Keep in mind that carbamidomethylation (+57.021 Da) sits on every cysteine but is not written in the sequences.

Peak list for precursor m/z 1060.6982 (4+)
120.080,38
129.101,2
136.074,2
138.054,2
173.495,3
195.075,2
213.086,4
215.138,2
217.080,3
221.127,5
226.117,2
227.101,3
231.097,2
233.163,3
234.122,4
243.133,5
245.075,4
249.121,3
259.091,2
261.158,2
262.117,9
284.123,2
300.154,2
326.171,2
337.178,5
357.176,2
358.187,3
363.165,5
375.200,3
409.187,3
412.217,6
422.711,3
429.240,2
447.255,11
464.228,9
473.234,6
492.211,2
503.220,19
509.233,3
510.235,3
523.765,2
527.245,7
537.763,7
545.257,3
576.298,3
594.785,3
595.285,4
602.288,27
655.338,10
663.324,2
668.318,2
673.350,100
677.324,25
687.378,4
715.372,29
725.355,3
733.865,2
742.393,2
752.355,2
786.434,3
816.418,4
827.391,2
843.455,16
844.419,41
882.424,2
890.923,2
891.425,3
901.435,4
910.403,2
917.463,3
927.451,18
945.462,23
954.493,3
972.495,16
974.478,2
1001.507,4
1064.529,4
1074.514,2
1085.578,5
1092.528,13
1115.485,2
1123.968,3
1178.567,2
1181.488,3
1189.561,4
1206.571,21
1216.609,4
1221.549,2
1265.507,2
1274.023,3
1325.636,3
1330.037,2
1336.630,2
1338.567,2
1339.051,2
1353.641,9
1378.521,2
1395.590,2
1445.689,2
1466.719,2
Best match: RSSGDVLETFNFLENADDS(+79.97)DEDEENDMIEGIPEGKDK [99%]
PTMs: phosphorylation on S19
Chemical formula: C172H264N45O76PS
Bonds covered: 18 of 36
Organism: Homo sapiens
Precursor neutral mass: 4238.764 Da
Peaks accounted for:
y4: 447.255
y5: 576.298
y6: 673.350
y6++: 337.178
y7: 786.434
y8: 843.455
y9: 972.495
y10: 1085.578
y13: 1445.689
b5: 503.220
b6: 602.288
b7: 715.372
b7++: 358.187
b8: 844.419
b8++: 422.711
b9: 945.462
b9++: 473.234
b10: 1092.528
b11: 1206.571
b12: 1353.641
b12++: 677.324
b13: 1466.719
b13++: 733.865
b16++: 890.923
y1-H2O: 129.101
y4-H2O: 429.240
y6-H2O: 655.338
y9-H2O: 954.493
y20-H3PO4++: 1123.968
y23-H3PO4++: 1274.023
y24-H2O++: 1378.521
b8-NH3: 827.391
b9-H2O: 927.451
b9-H2O++: 464.228
b10-H2O: 1074.514
b10-H2O++: 537.763
b11-H2O++: 594.785
b12-H2O++: 668.318
b13-NH3++: 725.355
a7: 687.378
a8: 816.418
a9: 917.463
a10: 1064.529
a11: 1178.567
a12: 1325.636
int(ET-H2O): 213.086
int(LE-CO): 215.138
int(DE-CO): 217.080
int(TF-CO): 221.127
int(PE): 227.101
int(ET): 231.097
int(FL-CO): 233.163
int(FN-CO): 234.122
int(LE): 243.133
int(DE): 245.075
int(TF): 249.121
int(EE): 259.091
int(FL): 261.158
int(FN): 262.117
int(PEG): 284.123
int(IEG): 300.154
int(LEN): 357.176
int(TFN): 363.165
int(NFL): 375.200
int(FNF): 409.187
int(PEGK): 412.217
int(ETFN): 492.211
int(TFNF): 510.235
int(PEGKD): 527.245
imm. F: 120.080
b11-H2O++ M+1: 595.285
b16++ M+1: 891.425

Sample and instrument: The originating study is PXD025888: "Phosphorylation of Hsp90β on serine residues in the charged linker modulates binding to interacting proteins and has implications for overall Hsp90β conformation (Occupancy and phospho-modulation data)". The sample originates from Homo sapiens. Measurements were performed with Orbitrap Fusion as the instrument.